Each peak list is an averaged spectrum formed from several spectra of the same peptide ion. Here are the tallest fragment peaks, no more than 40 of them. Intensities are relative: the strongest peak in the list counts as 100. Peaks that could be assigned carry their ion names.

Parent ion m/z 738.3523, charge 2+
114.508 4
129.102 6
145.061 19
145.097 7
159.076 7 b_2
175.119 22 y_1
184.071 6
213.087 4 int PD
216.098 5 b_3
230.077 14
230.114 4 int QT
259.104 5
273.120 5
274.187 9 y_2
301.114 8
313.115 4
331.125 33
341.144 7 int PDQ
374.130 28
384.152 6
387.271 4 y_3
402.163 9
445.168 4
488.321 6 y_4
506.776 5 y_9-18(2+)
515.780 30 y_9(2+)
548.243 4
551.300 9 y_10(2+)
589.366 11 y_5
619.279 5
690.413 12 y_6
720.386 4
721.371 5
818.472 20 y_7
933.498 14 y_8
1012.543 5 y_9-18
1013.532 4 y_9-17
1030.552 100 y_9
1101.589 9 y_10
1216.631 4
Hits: {"TGGD[Carboxy]APDQTTTIVR": 0.99}
Chemical formula: C59H98N18O26
Calculated monoisotopic mass: 1474.6900 Da
Intensity explained: 61%
Backbone bonds with an ion: 12 of 13
Source protein: Phosphate acetyltransferase (pta, P0A9M8)
Residues: 45-58
Residues the ladder does not order: T1-G2

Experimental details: The sample was sourced from Escherichia coli. The spectra were recorded with HCD fragmentation.